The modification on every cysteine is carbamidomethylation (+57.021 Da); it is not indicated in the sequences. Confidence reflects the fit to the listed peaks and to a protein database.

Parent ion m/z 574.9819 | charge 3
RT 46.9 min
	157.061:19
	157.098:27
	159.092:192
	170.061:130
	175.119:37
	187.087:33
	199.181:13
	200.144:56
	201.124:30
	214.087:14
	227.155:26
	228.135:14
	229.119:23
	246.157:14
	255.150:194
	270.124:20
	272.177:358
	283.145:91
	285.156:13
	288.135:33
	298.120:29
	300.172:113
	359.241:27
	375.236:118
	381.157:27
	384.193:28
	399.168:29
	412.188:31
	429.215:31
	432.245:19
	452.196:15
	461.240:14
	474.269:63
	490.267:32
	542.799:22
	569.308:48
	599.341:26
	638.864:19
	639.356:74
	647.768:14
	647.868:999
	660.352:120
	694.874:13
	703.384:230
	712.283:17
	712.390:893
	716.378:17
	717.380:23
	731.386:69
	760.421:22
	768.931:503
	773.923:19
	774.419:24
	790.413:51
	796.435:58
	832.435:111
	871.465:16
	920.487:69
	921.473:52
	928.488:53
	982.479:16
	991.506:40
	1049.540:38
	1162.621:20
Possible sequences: {"WLEPLRGPNGLDLSR": "99%"}
PTMs: none; Chemical formula: C77H123N23O22; Monoisotopic mass: 1721.9213 Da; Precursor error: +1.5 ppm; Matched intensity: 70%; Bond coverage: 11 of 14; Species: Arabidopsis thaliana; Termini: one end was not made by the enzyme
Assigned peaks: 159.092 is W immonium, 175.119 is y1, 201.124 is int. LS, 229.119 is int. LD, 272.177 is a2, 285.156 is int. NGL, 300.172 is b2, 375.236 is y3, 429.215 is b3, 432.245 is y12+++, 490.267 is y4, 542.799 is y10++, 569.308 is parent-NH3+++, 599.341 is y11++, 638.864 is y12-H2O++, 639.356 is b5, 647.868 is y12++, 703.384 is y13-H2O++, 712.390 is y13++, 760.421 is y14-NH3++, 768.931 is y14++, 774.419 is y7, 871.465 is y8, 928.488 is y9

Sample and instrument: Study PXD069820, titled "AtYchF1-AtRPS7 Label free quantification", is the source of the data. Sample origin: Arabidopsis thaliana. Sample details: material: whole seedlings; time: 11 days old. Proteolysis was carried out with trypsin. Mass spectrometer Orbitrap Fusion Lumos, fragmentation HCD.